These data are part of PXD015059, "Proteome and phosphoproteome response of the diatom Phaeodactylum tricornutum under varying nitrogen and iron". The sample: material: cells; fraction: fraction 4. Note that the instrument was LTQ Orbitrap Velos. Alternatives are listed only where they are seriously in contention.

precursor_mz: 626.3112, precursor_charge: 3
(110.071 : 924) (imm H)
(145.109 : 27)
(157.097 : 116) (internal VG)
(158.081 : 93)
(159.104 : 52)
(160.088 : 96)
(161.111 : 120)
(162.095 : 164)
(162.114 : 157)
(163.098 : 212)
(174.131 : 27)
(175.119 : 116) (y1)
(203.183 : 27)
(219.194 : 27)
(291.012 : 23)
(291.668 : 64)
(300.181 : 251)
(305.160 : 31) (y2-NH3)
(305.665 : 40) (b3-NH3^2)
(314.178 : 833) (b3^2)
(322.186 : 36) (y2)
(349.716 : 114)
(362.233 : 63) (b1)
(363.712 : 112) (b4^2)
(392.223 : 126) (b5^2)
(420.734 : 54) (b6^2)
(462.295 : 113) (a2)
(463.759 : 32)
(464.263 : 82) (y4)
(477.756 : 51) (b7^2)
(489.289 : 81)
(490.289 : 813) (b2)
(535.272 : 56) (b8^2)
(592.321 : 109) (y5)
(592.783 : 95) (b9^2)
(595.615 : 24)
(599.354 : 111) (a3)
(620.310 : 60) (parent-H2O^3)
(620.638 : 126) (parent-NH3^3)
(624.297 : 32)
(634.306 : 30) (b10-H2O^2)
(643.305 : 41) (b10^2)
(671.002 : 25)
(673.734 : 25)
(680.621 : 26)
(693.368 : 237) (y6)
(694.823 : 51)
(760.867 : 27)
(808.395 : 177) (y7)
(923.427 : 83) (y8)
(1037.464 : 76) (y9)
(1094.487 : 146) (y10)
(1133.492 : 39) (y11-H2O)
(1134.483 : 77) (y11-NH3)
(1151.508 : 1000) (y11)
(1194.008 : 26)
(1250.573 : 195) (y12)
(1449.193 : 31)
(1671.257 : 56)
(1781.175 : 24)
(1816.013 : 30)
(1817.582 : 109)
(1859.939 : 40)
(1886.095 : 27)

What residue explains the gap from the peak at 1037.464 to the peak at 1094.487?
A difference of 57.023 is observed; it matches glycine (G), residue mass 57.021.

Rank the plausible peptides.
[+304.2054]-GQHVGGNDDTQAAFR
Probability correct: 99%

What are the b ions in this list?
b1, b2, b3, b4, b5, b6, b7, b8, b9 and b10.

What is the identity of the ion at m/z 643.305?
The peak at m/z 643.305 belongs to b10^2, i.e. the first 10 residues (GQHVGGNDDT), charge 2+.

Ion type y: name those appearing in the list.
y1, y2, y4, y5, y6, y7, y8, y9, y10, y11 and y12.